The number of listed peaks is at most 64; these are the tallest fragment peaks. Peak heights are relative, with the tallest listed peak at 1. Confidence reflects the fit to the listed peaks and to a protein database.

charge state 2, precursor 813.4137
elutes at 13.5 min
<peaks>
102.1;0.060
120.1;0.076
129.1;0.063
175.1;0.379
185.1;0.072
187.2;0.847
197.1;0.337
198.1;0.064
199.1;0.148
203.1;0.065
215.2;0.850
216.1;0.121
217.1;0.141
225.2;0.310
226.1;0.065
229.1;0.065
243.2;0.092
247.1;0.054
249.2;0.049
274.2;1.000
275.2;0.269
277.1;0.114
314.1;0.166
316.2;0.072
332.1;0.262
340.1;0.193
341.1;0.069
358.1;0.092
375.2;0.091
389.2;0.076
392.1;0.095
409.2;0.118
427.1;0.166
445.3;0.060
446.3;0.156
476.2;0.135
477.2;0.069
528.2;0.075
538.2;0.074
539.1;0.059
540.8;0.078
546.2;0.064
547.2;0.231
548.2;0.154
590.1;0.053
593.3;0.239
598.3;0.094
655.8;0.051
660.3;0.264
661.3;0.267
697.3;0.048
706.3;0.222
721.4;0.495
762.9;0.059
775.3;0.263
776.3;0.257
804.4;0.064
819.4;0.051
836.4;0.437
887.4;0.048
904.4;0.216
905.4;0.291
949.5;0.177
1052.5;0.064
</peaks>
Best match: TLTDDMLDKFASIR (0.99)
Modified residues: none
Formula: C70H116N18O24S
Theoretical neutral mass: 1624.8131 Da
Precursor mass error: -0.1 ppm
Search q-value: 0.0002
Residues the ladder does not order: S12-I13
Ions assigned: imm(F) (120.1), y1 (175.1), a2 (187.2), b2-H2O (197.1), b2 (215.2), b3 (316.2), y3-NH3 (358.1), y3 (375.2), y4 (446.3), b5-H2O (528.2), y9++ (540.8), b5 (546.2), y5 (593.3), y10++ (598.3), y11++ (655.8), y12-H2O++ (697.3), y12++ (706.3), y6 (721.4), y13++ (762.9), precursor-H2O++ (804.4), y7-NH3 (819.4), y7 (836.4), b8-H2O (887.4), b8 (905.4), y8 (949.5)

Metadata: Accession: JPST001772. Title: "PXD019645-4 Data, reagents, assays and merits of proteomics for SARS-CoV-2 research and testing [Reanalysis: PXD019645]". The proteins underwent trypsin digestion. Note that the instrument was Orbitrap Fusion Lumos. Expect fragment mass errors of up to 0.5 m/z.